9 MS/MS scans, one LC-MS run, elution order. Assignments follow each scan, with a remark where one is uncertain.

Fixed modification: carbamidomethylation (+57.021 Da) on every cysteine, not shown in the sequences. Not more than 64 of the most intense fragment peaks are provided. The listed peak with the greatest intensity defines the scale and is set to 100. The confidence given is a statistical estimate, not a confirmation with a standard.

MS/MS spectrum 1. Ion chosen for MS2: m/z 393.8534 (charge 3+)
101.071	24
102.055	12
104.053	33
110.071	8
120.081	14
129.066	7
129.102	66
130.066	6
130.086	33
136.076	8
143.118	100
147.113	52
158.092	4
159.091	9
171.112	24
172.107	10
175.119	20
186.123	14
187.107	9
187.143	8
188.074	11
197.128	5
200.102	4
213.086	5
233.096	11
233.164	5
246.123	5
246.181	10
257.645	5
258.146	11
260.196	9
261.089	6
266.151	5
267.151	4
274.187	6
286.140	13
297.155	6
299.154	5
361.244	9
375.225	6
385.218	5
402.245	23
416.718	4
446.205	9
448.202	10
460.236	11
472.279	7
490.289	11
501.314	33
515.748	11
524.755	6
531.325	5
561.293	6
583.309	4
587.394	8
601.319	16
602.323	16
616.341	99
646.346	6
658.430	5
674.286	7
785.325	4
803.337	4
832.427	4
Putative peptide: MESWDREVK
Chance of being right: 0.99
Next best: -
Intensity explained: 32%
Bonds covered: 8 of 8
Precursor neutral mass: 1178.538 Da
Peak assignments: 102.055 [Imm-E] | 104.053 [Imm-M] | 129.102 [y1-18] | 130.086 [y1-17] | 147.113 [y1] | 159.091 [Imm-W] | 233.096 [a2] | 246.181 [y2] | 261.089 [b2] | 375.225 [y3] | 385.218 [int. REV] | 416.718 [y6(2+)] | 460.236 [y7(2+)] | 515.748 [y8-18(2+)] | 524.755 [y8(2+)] | 531.325 [y4] | 646.346 [y5] | 832.427 [y6]

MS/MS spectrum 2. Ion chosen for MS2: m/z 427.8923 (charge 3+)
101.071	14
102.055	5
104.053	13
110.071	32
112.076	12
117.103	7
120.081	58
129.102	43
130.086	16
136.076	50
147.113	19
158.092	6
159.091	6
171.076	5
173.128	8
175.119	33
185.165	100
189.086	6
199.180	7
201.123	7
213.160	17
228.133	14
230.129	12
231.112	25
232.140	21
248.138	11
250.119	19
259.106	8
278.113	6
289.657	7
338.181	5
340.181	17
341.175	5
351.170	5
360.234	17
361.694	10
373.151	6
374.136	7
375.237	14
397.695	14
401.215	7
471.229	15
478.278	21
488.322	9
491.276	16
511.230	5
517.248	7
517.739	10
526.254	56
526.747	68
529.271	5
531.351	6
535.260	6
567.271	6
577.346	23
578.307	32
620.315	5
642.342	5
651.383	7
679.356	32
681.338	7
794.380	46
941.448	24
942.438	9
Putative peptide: LVQFDTSMKGR
Chance of being right: 0.99
Next best: -
Intensity explained: 58%
Bonds covered: 9 of 10
Precursor neutral mass: 1280.655 Da
Peak assignments: 101.071 [Imm-Q] | 104.053 [Imm-M] | 120.081 [Imm-F] | 158.092 [y1-17] | 171.076 [int. TS-18] | 175.119 [y1] | 185.165 [a2] | 189.086 [int. TS] | 213.160 [b2] | 228.133 [int. VQ] | 232.140 [y2] | 289.657 [y5(2+)] | 340.181 [y6(2+)] | 360.234 [y3] | 397.695 [y7(2+)] | 471.229 [y8(2+)] | 491.276 [y4] | 517.248 [b9-17(2+)] | 526.254 [y9-18(2+)] | 526.747 [y9-17(2+)] | 535.260 [y9(2+)] | 578.307 [y5] | 679.356 [y6] | 794.380 [y7] | 941.448 [y8]

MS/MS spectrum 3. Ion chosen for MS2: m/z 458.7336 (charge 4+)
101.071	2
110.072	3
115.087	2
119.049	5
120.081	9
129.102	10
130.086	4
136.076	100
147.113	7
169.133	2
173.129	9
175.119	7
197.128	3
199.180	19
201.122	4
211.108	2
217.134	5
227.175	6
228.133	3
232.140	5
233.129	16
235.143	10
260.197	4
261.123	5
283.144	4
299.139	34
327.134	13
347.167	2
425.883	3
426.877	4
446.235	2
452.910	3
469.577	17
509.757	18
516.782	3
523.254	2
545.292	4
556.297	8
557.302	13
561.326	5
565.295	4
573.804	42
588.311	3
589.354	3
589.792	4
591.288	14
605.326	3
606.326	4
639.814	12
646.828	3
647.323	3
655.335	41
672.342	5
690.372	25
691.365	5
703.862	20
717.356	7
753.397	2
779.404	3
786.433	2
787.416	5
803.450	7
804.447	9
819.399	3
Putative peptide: YYVPYGGPRPESYRK
Chance of being right: 0.99
Next best: -
Intensity explained: 55%
Bonds covered: 8 of 14
Precursor neutral mass: 1830.905 Da
Peak assignments: 129.102 [y1-18] | 130.086 [y1-17] | 136.076 [Imm-Y] | 147.113 [y1] | 169.133 [int. VP-28] | 197.128 [int. VP] | 233.129 [int. PY-28] | 261.123 [int. PY] | 299.139 [a2] | 327.134 [b2] | 469.577 [y12(3+)] | 516.782 [y8(2+)] | 523.254 [b4] | 545.292 [y9(2+)] | 565.295 [y10-17(2+)] | 573.804 [y10(2+)] | 646.828 [y11-17(2+)] | 655.335 [y11(2+)] | 703.862 [y12(2+)] | 753.397 [y13(2+)] | 779.404 [y6]

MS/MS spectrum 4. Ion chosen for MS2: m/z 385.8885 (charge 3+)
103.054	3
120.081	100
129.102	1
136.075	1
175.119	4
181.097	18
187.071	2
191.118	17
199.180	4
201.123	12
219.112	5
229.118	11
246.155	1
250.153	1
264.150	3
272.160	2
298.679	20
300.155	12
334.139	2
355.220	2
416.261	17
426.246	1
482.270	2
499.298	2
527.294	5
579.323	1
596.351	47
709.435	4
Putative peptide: AFIDLPGLPGR
Chance of being right: 0.50
Next best: AFIDPLGLPGR (0.25)
The order of two neighbouring residues is in doubt.
Precursor neutral mass: 1154.644 Da
Peak assignments (best match): 120.081 [Imm-F] | 175.119 [y1] | 191.118 [a2] | 201.123 [int. ID-28] | 219.112 [b2] | 229.118 [int. ID] | 250.153 [y5(2+)] | 298.679 [y6(2+)] | 355.220 [y7(2+)] | 482.270 [y5-17] | 499.298 [y5] | 579.323 [y6-17] | 596.351 [y6] | 709.435 [y7]

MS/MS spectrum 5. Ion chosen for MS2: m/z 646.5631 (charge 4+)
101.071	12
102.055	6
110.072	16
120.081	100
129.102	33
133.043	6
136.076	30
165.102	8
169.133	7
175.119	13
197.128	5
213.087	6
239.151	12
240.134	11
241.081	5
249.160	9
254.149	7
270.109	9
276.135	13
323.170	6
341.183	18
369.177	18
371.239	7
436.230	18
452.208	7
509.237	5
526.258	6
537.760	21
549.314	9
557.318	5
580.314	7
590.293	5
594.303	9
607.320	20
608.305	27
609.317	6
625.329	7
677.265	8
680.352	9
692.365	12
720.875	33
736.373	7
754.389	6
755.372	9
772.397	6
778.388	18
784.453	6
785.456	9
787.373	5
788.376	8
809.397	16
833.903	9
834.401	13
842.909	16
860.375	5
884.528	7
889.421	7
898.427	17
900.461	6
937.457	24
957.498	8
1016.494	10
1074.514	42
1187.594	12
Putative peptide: (-17.03)-QKP(+15.99)DGVFQEDGPVIHQEMIGGFR
Chance of being right: 0.50
Next best: (-17.03)-QKPDGVFQEDGP(+15.99)VIHQEMIGGFR (0.50)
Same sequence; the site is what is uncertain.
Precursor neutral mass: 2582.223 Da
Peak assignments (best match): 101.071 [Imm-Q] | 102.055 [Imm-E] | 110.072 [Imm-H] | 120.081 [Imm-F] | 169.133 [int. PV-28] | 175.119 [y1] | 197.128 [int. PV] | 240.134 [b2] | 254.149 [int. GPV] | 270.109 [int. DGP] | 276.135 [int. FQ] | 369.177 [int. DGPV] | 436.230 [y4] | 537.760 [y9(2+)] | 549.314 [y5] | 594.303 [y10(2+)] | 680.352 [y6] | 692.365 [y12(2+)] | 720.875 [y13(2+)] | 778.388 [y14(2+)] | 809.397 [y7] | 833.903 [y15-18(2+)] | 834.401 [y15-17(2+)] | 842.909 [y15(2+)] | 898.427 [y16-17(2+)] | 937.457 [y8] | 1074.514 [y9] | 1187.594 [y10]

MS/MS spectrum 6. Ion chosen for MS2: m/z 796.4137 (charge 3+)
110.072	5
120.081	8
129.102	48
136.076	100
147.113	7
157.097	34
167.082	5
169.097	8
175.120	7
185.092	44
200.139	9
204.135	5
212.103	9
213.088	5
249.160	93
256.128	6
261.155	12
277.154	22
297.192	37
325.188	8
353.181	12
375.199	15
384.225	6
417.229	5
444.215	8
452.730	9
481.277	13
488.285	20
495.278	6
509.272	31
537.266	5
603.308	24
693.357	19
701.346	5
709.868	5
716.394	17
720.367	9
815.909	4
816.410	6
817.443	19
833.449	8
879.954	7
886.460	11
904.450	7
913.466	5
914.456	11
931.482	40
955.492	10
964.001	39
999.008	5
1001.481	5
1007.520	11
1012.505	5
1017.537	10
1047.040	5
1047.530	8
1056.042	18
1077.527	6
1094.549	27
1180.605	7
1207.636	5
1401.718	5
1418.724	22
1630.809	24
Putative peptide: YLPSPAKPDPNLYNTLDLNGGK
Chance of being right: 0.99
Next best: -
Intensity explained: 89%
Bonds covered: 17 of 21
Precursor neutral mass: 2386.219 Da
Peak assignments: 129.102 [y1-18] | 136.076 [Imm-Y] | 147.113 [y1] | 157.097 [int. PS-28] | 167.082 [int. PS-18] | 169.097 [int. PA] | 185.092 [int. PS] | 200.139 [int. AK] | 204.135 [y2] | 212.103 [int. PN] | 213.088 [int. PD] | 249.160 [a2] | 256.128 [int. SPA] | 261.155 [y3] | 277.154 [b2] | 297.192 [int. PAK] | 325.188 [int. PNL] | 353.181 [int. PSPA] | 375.199 [y4] | 384.225 [int. SPAK] | 481.277 [int. PSPAK] | 488.285 [y5] | 509.272 [int. PAKPD] | 537.266 [int. PDPNL] | 603.308 [y6] | 701.346 [y13-17(2+)] | 709.868 [y13(2+)] | 716.394 [y7] | 720.367 [b13-17(2+)] | 815.909 [y15(2+)] | 816.410 [y15(2+) isotope] | 817.443 [y8] | 879.954 [y16(2+)] | 913.466 [y9-18] | 914.456 [y9-17] | 931.482 [y9] | 955.492 [y18-17(2+)] | 964.001 [y18(2+)] | 999.008 [y19-17(2+)] | 1007.520 [y19(2+)] | 1047.040 [y20-18(2+)] | 1047.530 [y20-17(2+)] | 1056.042 [y20(2+)] | 1077.527 [y10-17] | 1094.549 [y10] | 1180.605 [b11] | 1207.636 [y11] | 1401.718 [y13-17] | 1418.724 [y13] | 1630.809 [y15]

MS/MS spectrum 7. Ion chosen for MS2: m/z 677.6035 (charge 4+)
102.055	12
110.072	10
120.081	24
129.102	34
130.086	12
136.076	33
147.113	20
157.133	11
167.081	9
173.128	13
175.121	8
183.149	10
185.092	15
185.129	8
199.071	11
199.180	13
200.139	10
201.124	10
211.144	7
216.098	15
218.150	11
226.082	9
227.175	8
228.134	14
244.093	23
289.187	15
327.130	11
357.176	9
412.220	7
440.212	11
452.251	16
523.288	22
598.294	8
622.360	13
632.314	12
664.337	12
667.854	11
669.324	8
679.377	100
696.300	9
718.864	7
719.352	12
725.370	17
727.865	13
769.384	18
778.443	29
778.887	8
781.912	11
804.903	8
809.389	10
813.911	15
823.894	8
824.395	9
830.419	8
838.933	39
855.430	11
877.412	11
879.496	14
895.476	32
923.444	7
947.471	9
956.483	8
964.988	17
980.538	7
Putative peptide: ESSEARKGFSYLVTATTTVGVAYAAK
Chance of being right: 0.90
Next best: -
Intensity explained: 54%
Bonds covered: 12 of 25
Precursor neutral mass: 2706.385 Da
Peak assignments: 102.055 [a1] | 120.081 [Imm-F] | 129.102 [y1-18] | 130.086 [y1-17] | 136.076 [Imm-Y] | 147.113 [y1] | 199.071 [b2-18] | 200.139 [y2-18] | 201.124 [y2-17] | 218.150 [y2] | 228.134 [int. GVA] | 289.187 [y3] | 452.251 [y4] | 523.288 [y5] | 622.360 [y6] | 669.324 [b12-18(2+)] | 679.377 [y7] | 718.864 [b13-18(2+)] | 719.352 [b13-17(2+)] | 727.865 [b13(2+)] | 769.384 [b14-18(2+)] | 778.443 [y8] | 804.903 [b15-18(2+)] | 813.911 [b15(2+)] | 855.430 [b16-18(2+)] | 879.496 [y9] | 956.483 [b18-18(2+)] | 980.538 [y10]

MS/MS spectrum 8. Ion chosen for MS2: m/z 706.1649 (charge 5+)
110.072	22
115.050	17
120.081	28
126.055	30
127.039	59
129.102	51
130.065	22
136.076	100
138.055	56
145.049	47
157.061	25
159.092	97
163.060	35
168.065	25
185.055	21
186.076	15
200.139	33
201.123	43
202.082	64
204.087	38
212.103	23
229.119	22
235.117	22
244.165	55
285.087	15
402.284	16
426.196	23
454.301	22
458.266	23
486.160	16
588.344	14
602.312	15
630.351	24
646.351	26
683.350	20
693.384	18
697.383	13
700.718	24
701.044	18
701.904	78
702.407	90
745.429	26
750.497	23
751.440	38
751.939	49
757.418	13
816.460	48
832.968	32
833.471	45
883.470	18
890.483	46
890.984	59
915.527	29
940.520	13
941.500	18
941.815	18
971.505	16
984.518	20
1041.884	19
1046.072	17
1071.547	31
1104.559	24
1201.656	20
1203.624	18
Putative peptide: SNWDLEFPHPTLPNVDYVGGLHCKPAKPLPK
Chance of being right: 0.90
Next best: -
Intensity explained: 49%
Bonds covered: 10 of 30
Precursor neutral mass: 3525.788 Da
Peak assignments: 110.072 [Imm-H] | 120.081 [Imm-F] | 129.102 [y1-18] | 136.076 [Imm-Y] | 159.092 [Imm-W] | 185.055 [b2-17] | 202.082 [b2] | 244.165 [y2] | 426.196 [int. HCK] | 454.301 [y4] | 486.160 [b4-17] | 588.344 [y10(2+)] | 693.384 [y13-17(2+)] | 697.383 [y19(3+)] | 701.904 [y13(2+)] | 702.407 [y13(2+) isotope] | 750.497 [y7] | 751.440 [y14(2+)] | 751.939 [y14(2+) isotope] | 832.968 [y15(2+)] | 833.471 [y15(2+) isotope] | 890.483 [y16(2+)] | 890.984 [y16(2+) isotope]
Probable co-eluting peptide: ESQFLKEELVVAVEDVRK, charge 3, m/z 706.72; its peaks: 402.284 [y3] | 646.351 [y5] | 816.460 [y7] | 915.527 [y8] | 1104.559 [b9] | 1203.624 [b10]

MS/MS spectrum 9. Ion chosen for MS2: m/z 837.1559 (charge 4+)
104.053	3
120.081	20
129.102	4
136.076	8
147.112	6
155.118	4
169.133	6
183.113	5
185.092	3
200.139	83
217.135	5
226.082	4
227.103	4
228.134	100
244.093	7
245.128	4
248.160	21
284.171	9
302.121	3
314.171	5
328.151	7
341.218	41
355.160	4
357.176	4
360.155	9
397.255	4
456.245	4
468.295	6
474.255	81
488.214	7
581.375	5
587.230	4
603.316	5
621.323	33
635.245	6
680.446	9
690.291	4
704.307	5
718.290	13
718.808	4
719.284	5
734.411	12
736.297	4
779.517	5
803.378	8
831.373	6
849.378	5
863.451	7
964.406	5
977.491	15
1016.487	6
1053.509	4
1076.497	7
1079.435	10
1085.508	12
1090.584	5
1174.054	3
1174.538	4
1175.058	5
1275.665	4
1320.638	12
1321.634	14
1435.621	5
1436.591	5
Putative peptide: IEAMQMVPVPSSTFGSFFDGDCYVVLAIHK
Chance of being right: 0.90
Next best: -
Intensity explained: 16%
Bonds covered: 11 of 29
Precursor neutral mass: 3344.594 Da
Peak assignments: 104.053 [Imm-M] | 120.081 [Imm-F] | 129.102 [y1-18] | 136.076 [Imm-Y] | 147.112 [y1] | 284.171 [y2] | 314.171 [b3] | 397.255 [y3] | 468.295 [y4] | 581.375 [y5] | 680.446 [y6] | 704.307 [b6] | 779.517 [y7] | 803.378 [b7] | 1174.054 [y21(2+)] | 1321.634 [y24(2+)]
Probable co-eluting peptide: NIIPFDQM(+15.99)TIDDLNEIFPETK, charge 3, m/z 837.08; its peaks: 228.134 [b2] | 248.160 [y2] | 341.218 [b3] | 474.255 [y4] | 621.323 [y5] | 734.411 [y6] | 863.451 [y7] | 977.491 [y8] | 1320.638 [y11]

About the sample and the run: Organism: Mus musculus. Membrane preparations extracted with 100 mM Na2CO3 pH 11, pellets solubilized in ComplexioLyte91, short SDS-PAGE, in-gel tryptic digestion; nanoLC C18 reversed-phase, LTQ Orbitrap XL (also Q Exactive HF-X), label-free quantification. Protease: trypsin.